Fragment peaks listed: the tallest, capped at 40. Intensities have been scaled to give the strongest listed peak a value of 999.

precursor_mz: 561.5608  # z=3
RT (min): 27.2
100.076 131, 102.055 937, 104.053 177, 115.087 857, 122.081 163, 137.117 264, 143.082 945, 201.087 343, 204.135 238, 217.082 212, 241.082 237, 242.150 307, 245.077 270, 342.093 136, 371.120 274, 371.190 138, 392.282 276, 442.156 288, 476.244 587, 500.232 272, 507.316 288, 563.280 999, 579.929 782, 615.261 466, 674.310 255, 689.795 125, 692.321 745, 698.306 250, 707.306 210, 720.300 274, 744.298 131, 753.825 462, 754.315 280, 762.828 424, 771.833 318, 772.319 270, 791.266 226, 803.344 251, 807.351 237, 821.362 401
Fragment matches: y2 at 204.135, y5 at 476.244, y6 at 563.280, y7 at 692.321, y8 at 821.362, b2 at 217.082, b8 at 791.266, y7-H2O at 674.310, y8-H2O at 803.344, b4-H2O at 371.120, b5-H2O at 442.156, a1 at 102.055
Rank 1: ESDGASDEAEESGSQGK
Match confidence: fairly confident
Also possible: none found
Modified residues: none
Monoisotopic mass: 1681.6551 Da
Error: +3.2 ppm
Explained intensity: 37%
Source protein: Protein phosphatase 1B (PPM1B, O75688)
Location: 375-391
Protein's organism: Homo sapiens
Observed mass: 1681.661 Da
Residues the ladder does not order: E1-S2, D3-E8, G13-Q15, G16-K17

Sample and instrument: Source species: Homo sapiens. The sample: material: FFPE prostate tissue; extract: whole cell protein extract; method: super-SILAC spike-in, SAX fractionation, Q Exactive. The protease here was trypsin. These are HCD spectra.